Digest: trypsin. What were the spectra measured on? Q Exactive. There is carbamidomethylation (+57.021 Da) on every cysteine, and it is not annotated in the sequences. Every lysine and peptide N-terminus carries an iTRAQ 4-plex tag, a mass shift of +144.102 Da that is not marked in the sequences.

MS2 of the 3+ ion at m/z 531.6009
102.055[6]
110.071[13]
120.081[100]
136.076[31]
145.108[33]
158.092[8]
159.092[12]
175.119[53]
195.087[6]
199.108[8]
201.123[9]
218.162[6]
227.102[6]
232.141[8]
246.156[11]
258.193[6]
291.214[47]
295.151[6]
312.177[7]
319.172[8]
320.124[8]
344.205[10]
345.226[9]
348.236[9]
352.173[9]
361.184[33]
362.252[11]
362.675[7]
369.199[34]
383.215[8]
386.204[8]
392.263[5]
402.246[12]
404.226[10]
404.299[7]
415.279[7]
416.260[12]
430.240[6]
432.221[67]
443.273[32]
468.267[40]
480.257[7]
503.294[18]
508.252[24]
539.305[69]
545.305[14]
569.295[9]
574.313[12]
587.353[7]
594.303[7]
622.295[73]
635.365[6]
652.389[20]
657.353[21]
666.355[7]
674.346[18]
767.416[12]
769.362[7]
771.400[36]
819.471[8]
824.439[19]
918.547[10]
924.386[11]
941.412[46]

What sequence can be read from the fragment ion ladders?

The 3+ precursor at m/z 531.6009 corresponds to a neutral mass of 1591.781 Da.

y-ion ladder, read starting at the C-terminus, from H2O plus a proton (19.018):
y1 175.119: +156.101 = R
y2 312.177: +137.058 = H
y3 369.199: +57.022 = G
y4 468.267: +99.068 = V
y5 539.305: +71.038 = A
y6 652.389: +113.084 = L/I
y7 767.416: +115.027 = D
y8 824.439: +57.023 = G
Delta (MH+ - last y): 768.35 = a gap, not read here

b ions in order from the N-terminus, measured from a proton (1.007):
b1 246.156: +245.149 = T with the terminal +144.10
b2 361.184: +115.028 = D
b3 508.252: +147.068 = F
b4 622.295: +114.043 = N
b5 769.362: +147.067 = F
b7 941.412: +172.050 = a gap consistent with D + G

The sequence assigned to this spectrum is TDFNFGDIAVGHR, and its computed mass is 1591.786 Da. The masses do not tell L from I, so that choice is not read from the ladders.

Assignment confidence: confident
Marked peaks: y1 +R at 175.119, y2 +H at 312.177, y3 +G at 369.199, y4 +V at 468.267, y5 +A at 539.305, y6 +I at 652.389, y7 +D at 767.416, y8 +G at 824.439, b1 +T at 246.156, b2 +D at 361.184, b3 +F at 508.252, b4 +N at 622.295, b5 +F at 769.362, b7 +GD at 941.412, y1-NH3 at 158.092, y2-NH3 at 295.151, y3-NH3 at 352.173, y6-NH3 at 635.365, b7-NH3 at 924.386, a1 at 218.162, a3 at 480.257, a4 at 594.303, internal GH at 195.087, internal FGD at 320.124, H immonium at 110.071, F immonium at 120.081, cleaved tag at 145.108